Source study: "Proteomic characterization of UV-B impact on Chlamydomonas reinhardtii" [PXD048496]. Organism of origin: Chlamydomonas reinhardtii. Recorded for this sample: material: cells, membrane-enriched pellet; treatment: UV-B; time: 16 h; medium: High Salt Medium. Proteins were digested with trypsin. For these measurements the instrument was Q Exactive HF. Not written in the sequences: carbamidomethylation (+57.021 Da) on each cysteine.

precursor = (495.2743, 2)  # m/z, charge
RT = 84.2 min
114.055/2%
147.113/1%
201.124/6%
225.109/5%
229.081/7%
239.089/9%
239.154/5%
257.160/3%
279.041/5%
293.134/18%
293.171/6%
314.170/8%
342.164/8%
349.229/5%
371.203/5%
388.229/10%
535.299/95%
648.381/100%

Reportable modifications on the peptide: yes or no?
Modified: yes (acetylation on the N-terminus).

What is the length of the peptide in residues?
Length: 8 residues.

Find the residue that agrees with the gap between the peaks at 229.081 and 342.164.
The observed gap, 113.083, agrees with the residue mass of leucine or isoleucine (L/I), 113.084.

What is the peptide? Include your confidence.
[+42.0106]-ADLLFNVR
Estimated confidence: 99%

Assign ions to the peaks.
114.055: b1+
229.081: b2+
257.160: y2-NH3+
314.170: a3+
342.164: b3+
371.203: y3-NH3+
388.229: y3+
535.299: y4+
648.381: y5+

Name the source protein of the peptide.
Coatomer subunit epsilon (CHLRE_13g592450v5, A8IWB5), residues 2 to 9.

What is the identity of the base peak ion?
It is y5+ at m/z 648.381: the last 5 residues (LFNVR), charge 1+.

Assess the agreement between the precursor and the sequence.
m/z (calc) = 495.2744; error = -0.1 ppm.